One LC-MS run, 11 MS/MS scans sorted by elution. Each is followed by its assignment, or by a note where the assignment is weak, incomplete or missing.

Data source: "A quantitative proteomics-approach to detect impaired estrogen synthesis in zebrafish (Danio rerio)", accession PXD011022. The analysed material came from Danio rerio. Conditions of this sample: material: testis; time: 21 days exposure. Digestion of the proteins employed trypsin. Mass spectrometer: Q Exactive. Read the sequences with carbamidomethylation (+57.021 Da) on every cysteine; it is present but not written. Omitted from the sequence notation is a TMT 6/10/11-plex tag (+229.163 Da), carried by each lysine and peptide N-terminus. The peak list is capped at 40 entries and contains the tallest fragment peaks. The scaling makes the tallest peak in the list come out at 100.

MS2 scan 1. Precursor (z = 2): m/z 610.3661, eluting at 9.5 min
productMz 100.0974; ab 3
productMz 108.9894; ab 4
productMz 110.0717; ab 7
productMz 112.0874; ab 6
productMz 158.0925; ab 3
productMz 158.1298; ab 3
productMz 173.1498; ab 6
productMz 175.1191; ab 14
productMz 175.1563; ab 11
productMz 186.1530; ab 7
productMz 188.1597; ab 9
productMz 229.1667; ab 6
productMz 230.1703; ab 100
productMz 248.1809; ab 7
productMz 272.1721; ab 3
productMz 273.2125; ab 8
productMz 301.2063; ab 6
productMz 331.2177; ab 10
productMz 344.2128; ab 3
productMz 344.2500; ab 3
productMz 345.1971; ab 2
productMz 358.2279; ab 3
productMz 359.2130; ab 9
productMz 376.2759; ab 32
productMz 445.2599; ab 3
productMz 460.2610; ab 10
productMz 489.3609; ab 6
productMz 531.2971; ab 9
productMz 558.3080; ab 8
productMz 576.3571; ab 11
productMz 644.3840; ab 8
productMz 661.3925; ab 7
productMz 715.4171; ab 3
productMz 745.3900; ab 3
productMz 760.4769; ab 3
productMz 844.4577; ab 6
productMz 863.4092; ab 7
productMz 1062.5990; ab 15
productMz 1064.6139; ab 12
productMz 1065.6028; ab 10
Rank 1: TEAIAEK
Estimated probability: 80%
Marked peaks:
y1: 376.2759
y3: 576.3571
y5: 760.4769
y6++: 445.2599
b1: 331.2177
b2: 460.2610
b3: 531.2971
b4: 644.3840
b5: 715.4171
b6: 844.4577
intact tag: 230.1703

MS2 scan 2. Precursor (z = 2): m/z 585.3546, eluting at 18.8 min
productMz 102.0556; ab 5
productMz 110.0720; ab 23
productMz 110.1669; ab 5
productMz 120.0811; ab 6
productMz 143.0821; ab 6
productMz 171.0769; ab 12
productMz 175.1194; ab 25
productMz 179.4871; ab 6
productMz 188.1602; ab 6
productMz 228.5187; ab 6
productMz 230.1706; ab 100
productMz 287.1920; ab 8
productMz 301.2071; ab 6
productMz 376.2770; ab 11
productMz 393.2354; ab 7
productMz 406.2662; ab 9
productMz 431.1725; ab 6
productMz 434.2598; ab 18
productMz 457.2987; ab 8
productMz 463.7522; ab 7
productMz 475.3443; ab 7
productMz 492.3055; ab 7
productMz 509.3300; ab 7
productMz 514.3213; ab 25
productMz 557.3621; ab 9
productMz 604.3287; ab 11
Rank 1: unassigned

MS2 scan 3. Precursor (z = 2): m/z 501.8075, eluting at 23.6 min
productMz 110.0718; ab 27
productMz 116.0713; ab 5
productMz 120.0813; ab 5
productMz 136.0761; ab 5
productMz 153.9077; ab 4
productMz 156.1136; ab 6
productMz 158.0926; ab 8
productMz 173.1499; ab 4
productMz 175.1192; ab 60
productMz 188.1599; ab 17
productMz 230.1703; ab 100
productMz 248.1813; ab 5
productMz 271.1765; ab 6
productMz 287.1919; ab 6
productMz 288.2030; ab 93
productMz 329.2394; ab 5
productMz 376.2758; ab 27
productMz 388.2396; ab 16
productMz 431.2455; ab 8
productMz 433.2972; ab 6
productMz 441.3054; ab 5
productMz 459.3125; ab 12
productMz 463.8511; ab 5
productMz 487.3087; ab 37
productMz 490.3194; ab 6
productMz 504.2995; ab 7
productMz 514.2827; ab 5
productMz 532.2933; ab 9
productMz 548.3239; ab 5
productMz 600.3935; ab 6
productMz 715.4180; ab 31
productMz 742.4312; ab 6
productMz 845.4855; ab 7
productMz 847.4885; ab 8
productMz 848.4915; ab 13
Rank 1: GTVIDLR
Estimated probability: 90%
Marked peaks:
y1: 175.1192
y2: 288.2030
b1: 287.1919
b2: 388.2396
b3: 487.3087
b4: 600.3935
b5: 715.4180
y1-NH3: 158.0926
y2-NH3: 271.1765
a3: 459.3125
intact tag: 230.1703

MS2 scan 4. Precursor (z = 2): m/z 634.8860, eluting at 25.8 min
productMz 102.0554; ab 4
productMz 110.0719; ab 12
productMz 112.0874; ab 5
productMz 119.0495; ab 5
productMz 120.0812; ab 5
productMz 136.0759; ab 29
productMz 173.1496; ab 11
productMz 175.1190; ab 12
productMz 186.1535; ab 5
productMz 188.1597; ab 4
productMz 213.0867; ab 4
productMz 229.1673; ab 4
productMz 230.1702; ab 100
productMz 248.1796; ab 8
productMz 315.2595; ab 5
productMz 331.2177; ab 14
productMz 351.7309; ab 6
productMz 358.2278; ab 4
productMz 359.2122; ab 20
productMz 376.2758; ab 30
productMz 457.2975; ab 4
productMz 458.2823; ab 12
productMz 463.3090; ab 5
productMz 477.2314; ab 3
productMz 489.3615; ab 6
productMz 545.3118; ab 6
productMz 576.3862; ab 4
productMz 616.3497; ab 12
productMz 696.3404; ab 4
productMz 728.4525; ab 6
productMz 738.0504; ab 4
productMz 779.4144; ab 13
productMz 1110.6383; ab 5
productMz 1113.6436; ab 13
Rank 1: no peptide assigned

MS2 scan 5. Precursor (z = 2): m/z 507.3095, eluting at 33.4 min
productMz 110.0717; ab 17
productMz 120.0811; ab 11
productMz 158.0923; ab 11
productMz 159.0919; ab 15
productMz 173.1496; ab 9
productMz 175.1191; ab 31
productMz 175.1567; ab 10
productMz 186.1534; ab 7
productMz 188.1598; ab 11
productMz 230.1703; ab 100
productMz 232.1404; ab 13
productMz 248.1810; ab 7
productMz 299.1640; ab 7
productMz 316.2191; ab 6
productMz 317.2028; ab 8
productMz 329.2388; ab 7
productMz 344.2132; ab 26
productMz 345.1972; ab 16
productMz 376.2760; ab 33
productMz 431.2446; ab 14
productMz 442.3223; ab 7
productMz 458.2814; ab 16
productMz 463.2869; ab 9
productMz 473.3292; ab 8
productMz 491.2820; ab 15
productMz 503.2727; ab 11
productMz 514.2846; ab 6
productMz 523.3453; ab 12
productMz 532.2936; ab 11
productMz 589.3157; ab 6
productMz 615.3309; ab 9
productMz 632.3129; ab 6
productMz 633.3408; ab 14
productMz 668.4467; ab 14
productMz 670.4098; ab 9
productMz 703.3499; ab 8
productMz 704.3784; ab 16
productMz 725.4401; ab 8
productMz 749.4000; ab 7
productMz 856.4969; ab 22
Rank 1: no peptide assigned

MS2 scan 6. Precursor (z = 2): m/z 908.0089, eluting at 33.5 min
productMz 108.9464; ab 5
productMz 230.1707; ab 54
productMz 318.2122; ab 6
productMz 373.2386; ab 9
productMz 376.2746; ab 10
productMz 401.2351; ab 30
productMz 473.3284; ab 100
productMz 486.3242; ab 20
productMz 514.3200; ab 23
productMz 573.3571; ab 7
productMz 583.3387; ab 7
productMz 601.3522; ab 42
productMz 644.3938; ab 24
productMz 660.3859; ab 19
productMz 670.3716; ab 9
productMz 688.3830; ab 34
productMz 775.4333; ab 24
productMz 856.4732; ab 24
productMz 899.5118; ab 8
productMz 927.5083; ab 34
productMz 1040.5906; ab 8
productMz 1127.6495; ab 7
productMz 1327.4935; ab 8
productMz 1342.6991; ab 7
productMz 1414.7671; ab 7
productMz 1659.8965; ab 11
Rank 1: unidentified

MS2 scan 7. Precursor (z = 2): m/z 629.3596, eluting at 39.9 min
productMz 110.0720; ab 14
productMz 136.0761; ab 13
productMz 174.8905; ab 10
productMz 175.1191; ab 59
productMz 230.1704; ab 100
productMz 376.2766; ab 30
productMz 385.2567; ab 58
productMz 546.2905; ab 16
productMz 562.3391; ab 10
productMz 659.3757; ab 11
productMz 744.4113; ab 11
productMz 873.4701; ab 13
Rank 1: AGGMIVDPLR
Estimated probability: 90%
Marked peaks:
y1: 175.1191
y3: 385.2567
b4: 546.2905
b5: 659.3757
b7: 873.4701
intact tag: 230.1704

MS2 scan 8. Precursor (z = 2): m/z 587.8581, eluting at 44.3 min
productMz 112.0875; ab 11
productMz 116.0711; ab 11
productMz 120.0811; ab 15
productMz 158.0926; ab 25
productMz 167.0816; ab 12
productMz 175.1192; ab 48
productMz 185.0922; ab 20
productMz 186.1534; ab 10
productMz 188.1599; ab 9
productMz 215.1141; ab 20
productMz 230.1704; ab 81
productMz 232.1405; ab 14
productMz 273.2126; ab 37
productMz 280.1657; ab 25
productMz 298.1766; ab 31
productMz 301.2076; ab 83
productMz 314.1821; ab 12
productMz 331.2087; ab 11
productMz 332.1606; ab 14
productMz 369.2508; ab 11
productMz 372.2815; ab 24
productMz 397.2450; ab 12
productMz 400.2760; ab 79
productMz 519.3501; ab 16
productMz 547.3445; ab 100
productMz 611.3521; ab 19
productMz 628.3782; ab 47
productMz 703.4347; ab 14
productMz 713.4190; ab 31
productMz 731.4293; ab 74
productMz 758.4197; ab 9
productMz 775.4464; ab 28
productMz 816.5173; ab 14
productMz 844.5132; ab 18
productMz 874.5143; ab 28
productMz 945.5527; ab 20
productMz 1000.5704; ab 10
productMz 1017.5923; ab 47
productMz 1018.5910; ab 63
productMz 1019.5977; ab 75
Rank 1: not identified

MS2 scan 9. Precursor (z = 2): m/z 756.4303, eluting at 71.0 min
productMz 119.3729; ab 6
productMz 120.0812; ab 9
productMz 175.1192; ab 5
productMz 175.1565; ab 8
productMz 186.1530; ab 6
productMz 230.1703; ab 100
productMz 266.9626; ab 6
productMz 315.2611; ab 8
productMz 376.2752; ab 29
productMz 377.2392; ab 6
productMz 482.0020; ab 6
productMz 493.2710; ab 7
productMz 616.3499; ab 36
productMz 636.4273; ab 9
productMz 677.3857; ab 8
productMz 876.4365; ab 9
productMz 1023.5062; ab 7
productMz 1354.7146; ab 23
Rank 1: unassigned

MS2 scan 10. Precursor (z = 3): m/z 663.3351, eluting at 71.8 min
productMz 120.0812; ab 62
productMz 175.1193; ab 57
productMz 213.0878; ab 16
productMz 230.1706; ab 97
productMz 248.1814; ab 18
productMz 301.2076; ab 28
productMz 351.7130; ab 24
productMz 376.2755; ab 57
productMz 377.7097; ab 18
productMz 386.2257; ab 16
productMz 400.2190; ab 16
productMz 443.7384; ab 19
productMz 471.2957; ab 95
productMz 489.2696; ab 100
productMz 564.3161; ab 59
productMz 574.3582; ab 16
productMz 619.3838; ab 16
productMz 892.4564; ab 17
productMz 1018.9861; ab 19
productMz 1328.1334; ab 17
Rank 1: none found

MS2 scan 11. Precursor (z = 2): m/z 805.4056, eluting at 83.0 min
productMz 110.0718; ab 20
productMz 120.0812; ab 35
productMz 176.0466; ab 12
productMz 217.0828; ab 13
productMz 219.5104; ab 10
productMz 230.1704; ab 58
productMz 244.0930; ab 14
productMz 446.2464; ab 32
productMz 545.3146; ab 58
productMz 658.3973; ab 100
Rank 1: SEVLFVQDLTDD
Estimated probability: 50%
Marked peaks:
b2: 446.2464
b3: 545.3146
b4: 658.3973
int. TD: 217.0828
int. QD: 244.0930
imm(F): 120.0812
intact tag: 230.1704